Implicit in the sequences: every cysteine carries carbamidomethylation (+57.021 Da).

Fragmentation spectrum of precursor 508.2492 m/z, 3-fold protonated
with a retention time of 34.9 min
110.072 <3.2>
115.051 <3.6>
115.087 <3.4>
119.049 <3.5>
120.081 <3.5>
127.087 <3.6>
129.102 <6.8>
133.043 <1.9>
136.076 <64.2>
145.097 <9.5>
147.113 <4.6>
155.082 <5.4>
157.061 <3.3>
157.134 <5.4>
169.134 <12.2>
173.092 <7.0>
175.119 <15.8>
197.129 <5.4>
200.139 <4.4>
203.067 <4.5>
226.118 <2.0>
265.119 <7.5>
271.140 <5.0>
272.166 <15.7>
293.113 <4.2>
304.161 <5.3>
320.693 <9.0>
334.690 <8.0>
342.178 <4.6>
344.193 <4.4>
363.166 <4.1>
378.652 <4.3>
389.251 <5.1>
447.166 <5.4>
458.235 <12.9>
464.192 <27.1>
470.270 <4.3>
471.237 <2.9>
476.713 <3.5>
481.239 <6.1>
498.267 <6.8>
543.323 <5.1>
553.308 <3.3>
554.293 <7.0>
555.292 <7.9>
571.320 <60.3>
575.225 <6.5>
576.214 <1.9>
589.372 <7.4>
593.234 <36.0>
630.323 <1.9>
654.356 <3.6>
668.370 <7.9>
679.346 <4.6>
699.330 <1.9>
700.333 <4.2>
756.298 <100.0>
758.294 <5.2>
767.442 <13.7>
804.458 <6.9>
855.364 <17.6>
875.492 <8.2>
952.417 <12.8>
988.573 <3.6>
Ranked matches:
1) TK(gg)NIPVYECER	near certain, 99%
PTMs: a diglycine remnant of ubiquitin on K2
Molecular formula: C64H103N19O22S
Calculated mass: 1521.7246 Da
Error: +0.8 ppm
Intensity explained: 71%
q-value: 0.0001
Protein: Interferon-inducible double-stranded RNA-dependent protein kinase activator A (Prkra, Q9WTX2)
Species: Mus musculus
Observed mass: 1521.726 Da
What each peak is:
C(cam) immonium	133.043
Y immonium	136.076
int PV-CO	169.134
y1+	175.119
int PV	197.129
int YE-CO	265.119
int YE	293.113
y2+	304.161
b5++	334.690
b2+	344.193
y5++	378.652
y3-NH3+	447.166
b3+	458.235
y3+	464.192
int K(gg)NI	470.270
y7++	476.713
a4+	543.323
b4-H2O+	553.308
b4-NH3+	554.293
b4+	571.320
y4-H2O+	575.225
y4+	593.234
b5+	668.370
y5+	756.298
b6+	767.442
y6+	855.364
y7+	952.417

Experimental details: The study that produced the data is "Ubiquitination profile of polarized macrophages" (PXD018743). The biological material was derived from Mus musculus. Urea lysis, DTT reduction, iodoacetamide alkylation, trypsin digestion, C18 desalting, K-ε-GG antibody enrichment (PTMScan); nanoLC on 30 cm C18 column, Q Exactive Plus data-dependent top 10, positive mode. Recorded for this sample: material: macrophages; treatment: vehicle (PBS); extract: K-ε-GG ubiquitin remnant peptide enrichment. Digestion protease: trypsin. Fragmentation method: HCD.